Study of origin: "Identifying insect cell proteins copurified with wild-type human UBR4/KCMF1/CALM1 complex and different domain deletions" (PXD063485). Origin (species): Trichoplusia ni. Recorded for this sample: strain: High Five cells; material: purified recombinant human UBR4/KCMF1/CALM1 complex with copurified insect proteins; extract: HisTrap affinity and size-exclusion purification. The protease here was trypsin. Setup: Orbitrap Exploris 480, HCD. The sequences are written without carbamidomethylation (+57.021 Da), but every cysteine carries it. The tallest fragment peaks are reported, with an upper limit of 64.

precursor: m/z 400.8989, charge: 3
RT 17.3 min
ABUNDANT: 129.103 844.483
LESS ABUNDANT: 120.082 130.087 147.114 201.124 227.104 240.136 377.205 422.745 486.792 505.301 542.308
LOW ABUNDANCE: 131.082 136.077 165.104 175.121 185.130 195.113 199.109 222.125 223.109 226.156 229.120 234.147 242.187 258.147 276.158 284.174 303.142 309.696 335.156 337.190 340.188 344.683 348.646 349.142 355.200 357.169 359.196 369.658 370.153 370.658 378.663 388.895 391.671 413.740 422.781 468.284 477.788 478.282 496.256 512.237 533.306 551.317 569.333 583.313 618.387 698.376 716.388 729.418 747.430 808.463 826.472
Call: VEKPEIKTEK (prob. 99%)
PTMs: none | Monoisotopic mass: 1199.6762 Da | Precursor mass error: -1.1 ppm | Explained intensity: 74% | Source protein: Uncharacterized protein LOC113496134 (LOC113496134, A0A7E5VRY9) | Location: 839-848 | Taxon: Trichoplusia ni | Precursor neutral mass: 1199.675 Da | Order not fixed by the main ion series: none
Explained peaks:
ion	m/z
y1-18	129.10
y7	844.48
y7^2	422.75
a2	201.12
y1	147.11
y8^2	486.79
y1-17	130.09
y3	377.21
y9-18^2	542.31
y4	505.30
int(PE)	227.10
y6	747.43
y5	618.39
y7-18	826.47
b2	229.12
int(PEIKTE)	698.38
int(KPEI)	468.28
b3-17	340.19
y9^2	551.32
int(PEIKT)	569.33
y5^2	309.70
y8-17^2	478.28
int(IK)	242.19
y2-18	258.15
y8-18^2	477.79
y7-18^2	413.74
int(PE-28)	199.11
b5	583.31
y3-18	359.20
y6-18	729.42
y2	276.16
int(EKP-18)	337.19
int(EKP)	355.20
int(KP)	226.16